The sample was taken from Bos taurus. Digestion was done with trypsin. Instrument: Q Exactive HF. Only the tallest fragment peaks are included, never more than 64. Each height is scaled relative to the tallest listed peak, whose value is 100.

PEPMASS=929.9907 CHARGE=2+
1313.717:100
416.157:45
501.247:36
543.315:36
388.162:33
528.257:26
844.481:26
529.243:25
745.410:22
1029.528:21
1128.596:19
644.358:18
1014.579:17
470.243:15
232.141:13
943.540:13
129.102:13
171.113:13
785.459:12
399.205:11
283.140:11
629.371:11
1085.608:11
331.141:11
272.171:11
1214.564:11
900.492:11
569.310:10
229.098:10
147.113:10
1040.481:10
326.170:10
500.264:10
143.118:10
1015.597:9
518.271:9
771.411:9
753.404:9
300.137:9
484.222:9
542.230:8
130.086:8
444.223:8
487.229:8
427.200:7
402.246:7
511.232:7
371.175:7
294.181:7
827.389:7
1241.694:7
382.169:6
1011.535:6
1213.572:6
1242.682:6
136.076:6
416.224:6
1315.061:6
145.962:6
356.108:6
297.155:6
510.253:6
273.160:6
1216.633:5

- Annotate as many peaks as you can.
  147.113 [y1], 543.315 [y5], 644.358 [y6], 745.410 [y7], 844.481 [y8], 943.540 [y9], 1014.579 [y10], 1085.608 [y11], 1313.717 [y13], 171.113 [b2], 399.205 [b5], 129.102 [y1-H2O], 130.086 [y1-NH3], 382.169 [b5-NH3], 528.257 [b6-H2O], 529.243 [b6-NH3], 827.389 [b9-H2O], 143.118 [a2], 300.137 [internal PMA], 326.170 [internal PDI], 371.175 [internal PMAA], 470.243 [internal PMAAV], 569.310 [internal PMAAVV]

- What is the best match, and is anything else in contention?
  GIGNGFPMAAVVTTPDIAK
Est. probability: 0.99
Likely also present: GGC(+71.04)VVNDDSSQEADVLVEDGVVQAVGR (3+, m/z 930.11): 232.141 [y2], 402.246 [y4], 629.371 [y6], 785.459 [y8], 900.492 [y9], 1029.528 [y10], 1128.596 [y11], 1241.694 [y12]